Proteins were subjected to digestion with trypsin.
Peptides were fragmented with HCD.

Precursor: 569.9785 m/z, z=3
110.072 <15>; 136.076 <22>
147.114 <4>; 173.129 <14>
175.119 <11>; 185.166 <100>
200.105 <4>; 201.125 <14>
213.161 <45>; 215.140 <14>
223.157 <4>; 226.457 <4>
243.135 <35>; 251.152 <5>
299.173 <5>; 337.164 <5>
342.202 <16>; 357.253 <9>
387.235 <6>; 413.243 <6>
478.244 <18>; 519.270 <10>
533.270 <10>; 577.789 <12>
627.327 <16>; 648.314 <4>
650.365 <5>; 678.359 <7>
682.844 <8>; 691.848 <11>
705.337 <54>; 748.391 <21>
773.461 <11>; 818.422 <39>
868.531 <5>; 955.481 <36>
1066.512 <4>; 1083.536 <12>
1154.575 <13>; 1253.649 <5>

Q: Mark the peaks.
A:
- y1 +R, 175.12
- y4 +NMV, 519.27
- y5 +E, 648.31
- y6 +G, 705.34
- y7 +L, 818.42
- y8 +H, 955.48
- y8 2+, 478.24
- y9 +Q, 1083.54
- y10 +A, 1154.58
- y10 2+, 577.79
- y11 +V, 1253.65
- y11 2+, 627.33
- y12 2+ +E, 691.85
- y13 2+ +L, 748.39
- b2 +LV, 213.16
- y9-NH3, 1066.51
- y9-H2O 2+, 533.27
- y12-H2O 2+, 682.84
- a2, 185.17
- AQ internal, 200.11
- LE-CO internal, 215.14
- HL-CO internal, 223.16
- LE internal, 243.14
- HL internal, 251.15
- VAQ internal, 299.17
- AQH internal, 337.16
- VLE internal, 342.20
- LEVA internal, 413.24
- imm(H), 110.07

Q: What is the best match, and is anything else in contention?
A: LVLEVAQHLGENMVR (confidence 0.99)